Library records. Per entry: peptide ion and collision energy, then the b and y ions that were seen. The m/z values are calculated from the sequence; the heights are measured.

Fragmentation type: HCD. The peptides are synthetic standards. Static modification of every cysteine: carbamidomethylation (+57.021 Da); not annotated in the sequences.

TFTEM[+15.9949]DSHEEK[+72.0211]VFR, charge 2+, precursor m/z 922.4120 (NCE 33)
175.119 / 740 = y1
249.123 / 778 = b2
322.187 / 445 = y2
350.171 / 259 = b3
421.256 / 351 = y3
479.214 / 63 = b4
508.762 / 133 = y7 2+
552.278 / 183 = y8 2+
609.791 / 93 = y9 2+
621.372 / 469 = y4
683.309 / 204 = y10 2+
747.830 / 91 = y11 2+
750.414 / 557 = y5
798.354 / 289 = y12 2+
879.457 / 1000 = y6
965.367 / 55 = b8
1016.516 / 751 = y7
1094.410 / 66 = b9
1103.548 / 988 = y8
1218.575 / 722 = y9
1223.452 / 56 = b10
1365.610 / 143 = y10
1423.568 / 56 = b11
1494.653 / 52 = y11
1595.701 / 72 = y12

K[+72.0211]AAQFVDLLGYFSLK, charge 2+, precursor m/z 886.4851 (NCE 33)
147.113 / 316 = y1
260.197 / 154 = y2
272.160 / 717 = b2
343.198 / 1000 = b3
347.229 / 277 = y3
471.256 / 105 = b4
494.297 / 349 = y4
657.361 / 214 = y5
714.382 / 639 = y6
715.390 / 201 = y12 2+
827.466 / 361 = y7
940.550 / 278 = y8
1055.577 / 340 = y9
1154.646 / 414 = y10
1301.714 / 397 = y11
1429.773 / 147 = y12
1500.810 / 229 = y13

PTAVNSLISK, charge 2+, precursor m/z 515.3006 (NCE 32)
147.113 / 407 = y1
199.108 / 546 = b2
234.145 / 857 = y2
270.145 / 414 = b3
274.176 / 61 = y5 2+
347.229 / 141 = y3
369.213 / 220 = b4
380.732 / 30 = y7 2+
460.313 / 53 = y4
483.256 / 45 = b5
547.345 / 128 = y5
570.288 / 77 = b6
661.388 / 528 = y6
683.372 / 85 = b7
760.456 / 303 = y7
796.456 / 40 = b8
831.493 / 1000 = y8
932.541 / 984 = y9

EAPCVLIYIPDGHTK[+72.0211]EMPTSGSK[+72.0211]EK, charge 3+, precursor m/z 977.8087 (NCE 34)
147.113 / 104 = y1
201.087 / 41 = b2
276.155 / 98 = y2
298.140 / 29 = b3
476.271 / 110 = y3
563.304 / 63 = y4
620.325 / 80 = y5
683.332 / 67 = y11 2+
707.357 / 138 = y6
802.385 / 41 = y13 2+
830.896 / 176 = y14 2+
888.409 / 55 = y15 2+
905.457 / 681 = y8
936.936 / 1000 = y16 2+
993.478 / 162 = y17 2+
1036.498 / 305 = y9
1075.010 / 136 = y18 2+
1131.552 / 151 = y19 2+
1156.607 / 39 = b10
1165.541 / 179 = y10
1188.094 / 96 = y20 2+
1365.657 / 219 = y11
1466.704 / 183 = y12
1660.785 / 68 = y14
1872.864 / 239 = y16

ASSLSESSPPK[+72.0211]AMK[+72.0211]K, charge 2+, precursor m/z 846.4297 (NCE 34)
147.113 / 63 = y1
159.076 / 39 = b2
246.108 / 71 = b3
347.229 / 132 = y2
472.268 / 77 = y7 2+
478.269 / 103 = y3
549.307 / 126 = y4
749.423 / 33 = y5
846.475 / 391 = y6
943.528 / 1000 = y7
1030.560 / 206 = y8
1117.592 / 265 = y9
1246.635 / 100 = y10
1333.667 / 195 = y11

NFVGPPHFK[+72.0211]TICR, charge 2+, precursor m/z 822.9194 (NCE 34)
175.119 / 946 = y1
262.119 / 1000 = b2
361.187 / 284 = b3
549.281 / 60 = y4
642.830 / 199 = y10 2+
1284.652 / 235 = y10

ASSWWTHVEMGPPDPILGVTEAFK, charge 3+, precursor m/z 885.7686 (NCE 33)
147.113 / 176 = y1
159.076 / 7 = b2
183.113 / 16 = y3 2+
294.181 / 260 = y2
365.218 / 216 = y3
494.261 / 145 = y4
537.813 / 131 = y10 2+
595.309 / 403 = y5
608.266 / 9 = b10 2+
643.853 / 26 = y12 2+
692.380 / 618 = y13 2+
694.377 / 131 = y6
720.890 / 16 = y14 2+
751.398 / 973 = y7
864.483 / 946 = y8
977.567 / 165 = y9
1074.619 / 1000 = y10
1189.646 / 137 = y11
1286.699 / 547 = y12
1383.752 / 70 = y13
1440.773 / 43 = y14

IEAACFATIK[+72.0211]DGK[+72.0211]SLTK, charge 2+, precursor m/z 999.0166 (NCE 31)
147.113 / 463 = y1
243.134 / 696 = b2
248.160 / 274 = y2
314.171 / 927 = b3
361.245 / 172 = y3
385.208 / 244 = b4
448.277 / 262 = y4
510.782 / 61 = y8 2+
545.239 / 130 = b5
705.414 / 762 = y6
726.901 / 8 = y12 2+
806.916 / 31 = y13 2+
818.898 / 28 = b14 2+
820.441 / 380 = y7
977.476 / 5 = b9
1020.557 / 1000 = y8
1133.641 / 259 = y9
1234.689 / 565 = y10
1305.726 / 401 = y11
1452.794 / 247 = y12

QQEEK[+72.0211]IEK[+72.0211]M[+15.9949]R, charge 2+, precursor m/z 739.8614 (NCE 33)
175.119 / 664 = y1
257.124 / 238 = b2
322.154 / 204 = y2
386.167 / 95 = b3
515.210 / 61 = b4
522.270 / 382 = y3
651.313 / 1000 = y4
764.397 / 665 = y5
964.513 / 335 = y6
1093.556 / 222 = y7
1222.598 / 358 = y8

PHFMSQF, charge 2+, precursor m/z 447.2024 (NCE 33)
166.086 / 454 = y1
235.119 / 1000 = b2
294.145 / 7 = y2
300.634 / 17 = b5 2+
382.187 / 348 = b3
513.228 / 98 = b4
600.260 / 53 = b5
728.318 / 19 = b6

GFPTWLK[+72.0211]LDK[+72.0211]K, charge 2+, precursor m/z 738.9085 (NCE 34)
147.113 / 296 = y1
205.097 / 133 = b2
302.150 / 28 = b3
347.229 / 1000 = y2
403.198 / 25 = b4
444.774 / 29 = y6 2+
462.256 / 460 = y3
537.813 / 76 = y7 2+
575.340 / 564 = y4
588.337 / 28 = y8 2+
636.864 / 269 = y9 2+
775.456 / 971 = y5
888.540 / 897 = y6
1074.619 / 845 = y7
1175.667 / 547 = y8
1272.720 / 348 = y9